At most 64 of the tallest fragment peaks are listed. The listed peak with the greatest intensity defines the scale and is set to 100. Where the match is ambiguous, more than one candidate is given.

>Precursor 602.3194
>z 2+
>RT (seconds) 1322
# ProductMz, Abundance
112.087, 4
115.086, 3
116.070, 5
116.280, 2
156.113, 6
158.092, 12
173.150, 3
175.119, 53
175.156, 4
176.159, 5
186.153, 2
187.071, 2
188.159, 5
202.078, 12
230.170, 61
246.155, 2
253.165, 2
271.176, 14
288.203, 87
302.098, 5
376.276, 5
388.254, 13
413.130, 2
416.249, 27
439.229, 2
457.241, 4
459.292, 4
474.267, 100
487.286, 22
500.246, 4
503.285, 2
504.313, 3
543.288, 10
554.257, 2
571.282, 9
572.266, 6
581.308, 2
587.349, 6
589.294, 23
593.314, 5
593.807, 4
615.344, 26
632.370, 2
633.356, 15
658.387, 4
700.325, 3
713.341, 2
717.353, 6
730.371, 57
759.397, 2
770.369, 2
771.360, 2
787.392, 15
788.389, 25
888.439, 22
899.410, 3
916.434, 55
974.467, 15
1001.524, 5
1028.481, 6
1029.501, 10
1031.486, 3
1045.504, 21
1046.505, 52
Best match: [TMT6plex]-WAQN[Deamidated]GEIR - confident, 99%
Theoretical neutral mass: 1202.6247 Da | Mass error: -0.4 ppm | Matched intensity: 76% | Cleavages seen: 7 of 7 | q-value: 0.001 | Neutral mass: 1202.624 Da | Order not fixed by the main ion series: none
Matched peaks:
474.267 → y4
288.203 → y2
230.170 → whole tag
730.371 → b4
916.434 → b6
175.119 → y1
416.249 → b1
615.344 → b3
788.389 → y7
589.294 → y5
888.439 → a6
487.286 → b2
787.392 → b5
271.176 → y2-17
388.254 → a1
158.092 → y1-17
571.282 → y5-18
717.353 → y6
572.266 → y5-17
587.349 → a3
593.314 → precursor-18^2+
302.098 → internal-N[Deamidated]GE
457.241 → y4-17
593.807 → precursor-17^2+
112.087 → imm R-17
459.292 → a2
700.325 → y6-17
899.410 → b6-17
187.071 → internal-GE
759.397 → a5
770.369 → b5-17
771.360 → y7-17
713.341 → b4-17

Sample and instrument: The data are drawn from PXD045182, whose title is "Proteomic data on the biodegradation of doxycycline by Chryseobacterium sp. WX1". Biological source: Chryseobacterium sp. P567. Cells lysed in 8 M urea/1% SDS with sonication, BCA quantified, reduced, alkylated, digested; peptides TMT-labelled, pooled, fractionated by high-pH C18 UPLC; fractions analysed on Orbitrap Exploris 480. Conditions of this sample: strain: WX1; material: cells; time: 24 h; medium: doxycycline degradation medium. Proteins were proteolysed with trypsin. Instrument: Orbitrap Exploris 480 (fragmentation by HCD).